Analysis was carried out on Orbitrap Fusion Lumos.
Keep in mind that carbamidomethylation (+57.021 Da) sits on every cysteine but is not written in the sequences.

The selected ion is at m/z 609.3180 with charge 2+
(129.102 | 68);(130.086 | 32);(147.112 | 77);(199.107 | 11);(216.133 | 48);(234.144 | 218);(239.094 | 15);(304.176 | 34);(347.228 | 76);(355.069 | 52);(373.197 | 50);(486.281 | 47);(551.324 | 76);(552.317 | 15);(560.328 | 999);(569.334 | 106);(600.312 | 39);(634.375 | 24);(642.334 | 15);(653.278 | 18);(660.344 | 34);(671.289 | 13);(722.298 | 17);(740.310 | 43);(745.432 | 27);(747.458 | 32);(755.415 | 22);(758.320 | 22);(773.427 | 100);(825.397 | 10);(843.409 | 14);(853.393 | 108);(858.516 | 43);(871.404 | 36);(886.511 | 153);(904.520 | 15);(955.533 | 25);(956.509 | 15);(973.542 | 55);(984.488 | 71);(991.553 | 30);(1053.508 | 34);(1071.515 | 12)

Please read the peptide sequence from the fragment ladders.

The neutral mass calculated from the precursor m/z 609.3180 and charge 2+ is 1216.621 Da.

y series, read from the C-terminus, beginning at water plus a proton (19.018):
y1 147.112: +128.094 = K
y2 234.144: +87.032 = S
y3 347.228: +113.084 = L/I
y? 634.375: +287.147 = perhaps M + R (order unknown)
y? 747.458: +113.083 = L/I
End of the y ladder to MH+: 470.17 = residues not identified by this step

The b series goes from the N-terminus, and its starting value is a proton (1.007):
b2 304.176: +303.169 = perhaps F + R (order unknown)
b? 671.289: +367.113 = residues not identified by this step
b? 758.320: +87.031 = S
b? 871.404: +113.084 = L/I
b? 984.488: +113.084 = L/I
b? 1071.515: +87.027 = S
(MH+ - H2O) less the final b ion: 128.10 = K

From b 304.176, y 747.458 and the neutral mass: 167.00 = S(+79.97)
From b 671.289, y 634.375 and the neutral mass: 87.03 = S

Sequence with mass gaps: (303.169 Da)S(+79.97)LSSLLSK. I and L are not distinguished.

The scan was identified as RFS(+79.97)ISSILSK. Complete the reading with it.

Gap 303.169 -> RF (303.170)
The whole peptide comes to 1216.622 Da, against 1216.621 measured.

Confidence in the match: high
Fragment ions:
- y1, 147.112
- y2, 234.144
- y3, 347.228
- y6, 634.375
- y7, 747.458
- b2, 304.176
- b5, 671.289
- b6, 758.320
- b7, 871.404
- b8, 984.488
- b9, 1071.515
- y1-H2O, 129.102
- y1-NH3, 130.086
- y2-H2O, 216.133
- b3-H3PO4, 373.197
- b4-H3PO4, 486.281
- b5-H2O, 653.278
- b6-H3PO4, 660.344
- b6-H2O, 740.310
- b7-H3PO4, 773.427
- b7-H2O, 853.393
- b8-H3PO4, 886.511
- b9-H3PO4, 973.542
- b9-H2O, 1053.508
- a7, 843.409
- precursor-H3PO4++, 560.328
- precursor-H2O++, 600.312